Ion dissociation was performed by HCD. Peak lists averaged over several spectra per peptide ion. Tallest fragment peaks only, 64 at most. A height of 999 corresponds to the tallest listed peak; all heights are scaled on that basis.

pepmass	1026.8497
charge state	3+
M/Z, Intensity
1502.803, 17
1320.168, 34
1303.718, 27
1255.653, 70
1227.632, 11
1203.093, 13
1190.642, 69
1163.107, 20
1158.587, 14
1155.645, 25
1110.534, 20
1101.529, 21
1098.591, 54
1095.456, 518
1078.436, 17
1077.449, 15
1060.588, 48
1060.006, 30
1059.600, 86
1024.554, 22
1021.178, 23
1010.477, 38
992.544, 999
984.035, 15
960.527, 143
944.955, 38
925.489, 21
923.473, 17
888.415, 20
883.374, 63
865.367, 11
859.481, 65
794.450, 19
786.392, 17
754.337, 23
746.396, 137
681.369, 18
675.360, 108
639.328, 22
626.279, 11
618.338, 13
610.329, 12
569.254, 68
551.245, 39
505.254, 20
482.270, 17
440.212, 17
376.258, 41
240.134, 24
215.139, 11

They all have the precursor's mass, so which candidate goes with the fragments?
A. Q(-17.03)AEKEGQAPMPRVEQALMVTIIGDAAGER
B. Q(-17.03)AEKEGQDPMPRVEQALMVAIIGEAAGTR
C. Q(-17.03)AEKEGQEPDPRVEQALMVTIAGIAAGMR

Option C, Q(-17.03)AEKEGQEPDPRVEQALMVTIAGIAAGMR.

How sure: 99%
Fragment matches: 505.254 = y5, 618.338 = y6, 675.360 = y7, 746.396 = y8, 859.481 = y9, 960.527 = y10, 1059.600 = y11, 1190.642 = y12, 1303.718 = y13, 1502.803 = y15, 992.544 = y19²⁺, 1098.591 = y21²⁺, 1163.107 = y22²⁺, 1255.653 = y24²⁺, 1320.168 = y25²⁺, 440.212 = b4, 569.254 = b5, 626.279 = b6, 754.337 = b7, 883.374 = b8, 1095.456 = b10, 888.415 = b16²⁺, 944.955 = b17²⁺, 1010.477 = b18²⁺, 1060.006 = b19²⁺, 1110.534 = b20²⁺, 984.035 = y19-NH3²⁺, 551.245 = b5-H2O, 865.367 = b8-H2O, 1077.449 = b10-H2O, 1078.436 = b10-NH3, 1101.529 = b20-H2O²⁺, 1021.178 = prec-NH3³⁺, 215.139 = int TI, 482.270 = int PRVE, 610.329 = int PRVEQ, 681.369 = int PRVEQA, 1060.588 = y11 M+1